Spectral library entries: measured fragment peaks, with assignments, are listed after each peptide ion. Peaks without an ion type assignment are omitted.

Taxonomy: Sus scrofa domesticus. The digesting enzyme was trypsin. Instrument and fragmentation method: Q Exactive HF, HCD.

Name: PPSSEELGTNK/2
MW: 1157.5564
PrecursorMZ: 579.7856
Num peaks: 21
129.102 100 y1-H2O
130.086 31 y1-NH3
147.113 57 y1
244.128 20 y2-NH3
261.156 27 y2
282.146 16 b3
351.163 12 b4-H2O
362.206 12 y3
369.181 12 b4
419.225 25 y4
498.220 22 b5
522.256 26 y10-H2O^2
531.259 41 y10^2
532.310 27 y5
570.783 14 parent-H2O^2
627.260 43 b6
661.353 22 y6
740.350 20 b7
877.418 33 y8
880.407 18 b9-H2O
964.461 55 y9
Probability correct: 0.99

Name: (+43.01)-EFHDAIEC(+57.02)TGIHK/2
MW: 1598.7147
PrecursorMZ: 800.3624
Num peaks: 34
110.071 100 immonium H
120.081 9 immonium F
129.102 11 y1-H2O
147.112 10 y1
173.055 14 b1
253.091 21 internal-HD
257.139 7 internal-FH-CO
266.160 25 y2-H2O
284.171 43 y2
285.133 11 internal-FH
324.130 8 internal-HDA
400.160 8 internal-FHD
429.185 4 a3
437.215 5 internal-HDAI
454.275 9 y4
457.182 12 b3
555.321 7 y5
572.209 26 b4
631.801 4 y11-H2O^2
640.804 21 y11^2
643.245 21 b5
714.334 7 y12^2
715.346 13 y6
756.326 11 b6
826.380 8 y7-H2O
844.395 25 y7
885.367 7 b7
957.486 17 y8
1010.496 4 y9-H2O
1028.516 20 y9
1125.530 4 y10-H2O
1143.541 34 y10
1203.486 7 b10
1280.604 6 y11
Probability correct: 0.90

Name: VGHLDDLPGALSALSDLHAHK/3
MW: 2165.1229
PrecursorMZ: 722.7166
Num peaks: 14
110.071 79 immonium H
129.103 47 a2
147.113 55 y1
157.097 34 b2
294.156 74 b3
407.242 34 b4
522.266 33 b5
637.294 100 b6
750.374 91 b7
807.406 55 y7
904.436 43 b9
920.495 53 y8
975.507 96 b10
1078.555 48 y10
Probability correct: 0.99